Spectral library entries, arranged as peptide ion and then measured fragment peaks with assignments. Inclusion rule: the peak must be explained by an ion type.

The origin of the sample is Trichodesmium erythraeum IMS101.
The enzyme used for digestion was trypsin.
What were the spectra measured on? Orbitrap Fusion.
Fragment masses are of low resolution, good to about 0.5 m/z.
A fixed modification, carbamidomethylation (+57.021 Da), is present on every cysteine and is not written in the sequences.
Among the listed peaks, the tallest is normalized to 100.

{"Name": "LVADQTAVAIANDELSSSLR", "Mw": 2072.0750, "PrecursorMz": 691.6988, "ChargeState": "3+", "msms": [[549.22, 100, "y5"], [1020.51, 85, "y9"], [798.39, 59, "b8"], [1091.42, 58, "y10"], [185.06, 57, "a2"], [1021.45, 56, "y9 M+1"], [662.36, 50, "y6"], [175.13, 41, "y1"], [462.29, 38, "y4"], [284.22, 38, "b3"], [213.11, 33, "b2"], [628.34, 32, "b6"], [869.41, 31, "b9"], [930.90, 30, "y18 2+"], [906.31, 30, "y8"], [157.13, 29, "y1-H2O"], [575.24, 28, "b12-H2O 2+"], [681.37, 28, "b7-H2O"], [663.30, 27, "y6 M+1"], [288.11, 26, "y2"]]}
Match confidence: very high, 99%